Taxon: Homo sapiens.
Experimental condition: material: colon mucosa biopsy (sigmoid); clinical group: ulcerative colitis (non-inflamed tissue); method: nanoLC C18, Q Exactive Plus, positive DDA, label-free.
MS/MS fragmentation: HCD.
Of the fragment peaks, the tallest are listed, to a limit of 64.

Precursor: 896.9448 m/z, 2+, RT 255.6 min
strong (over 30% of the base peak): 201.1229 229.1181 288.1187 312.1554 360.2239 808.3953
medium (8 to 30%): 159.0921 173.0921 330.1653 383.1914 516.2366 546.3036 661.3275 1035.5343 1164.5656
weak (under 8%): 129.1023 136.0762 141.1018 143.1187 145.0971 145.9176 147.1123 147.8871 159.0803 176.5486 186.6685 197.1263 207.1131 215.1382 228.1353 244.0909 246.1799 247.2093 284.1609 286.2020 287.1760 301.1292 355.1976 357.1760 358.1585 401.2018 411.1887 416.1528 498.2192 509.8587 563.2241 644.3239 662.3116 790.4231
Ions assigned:
129.1023 → y1-H2O
145.0971 → internal-TA-CO
147.1123 → y1
159.0921 → W immonium
173.0921 → internal-TA
197.1263 → internal-IT-H2O
201.1229 → a2
215.1382 → internal-IT
228.1353 → internal-NI
229.1181 → b2
244.0909 → internal-EN
246.1799 → y2
288.1187 → internal-TAD
301.1292 → internal-WN
312.1554 → b3-H2O
330.1653 → b3
357.1760 → internal-LEN
358.1585 → internal-DLE
360.2239 → y3
383.1914 → b4-H2O
401.2018 → b4
416.1528 → internal-DWN
498.2192 → b5-H2O
546.3036 → y4
563.2241 → internal-FDWN
661.3275 → y5
808.3953 → y6
1035.5343 → y8
1164.5656 → y9
Possible identities:
- DITADLENIFDWNVK, probability 99%
Modifications: none
Molecular formula: C81H121N19O27
Precursor mass error: +4.0 ppm
Explained intensity: 83%
Bond coverage: 11 of 14
Order not fixed by the main ion series: D1-I2, D5-L6, N8-I9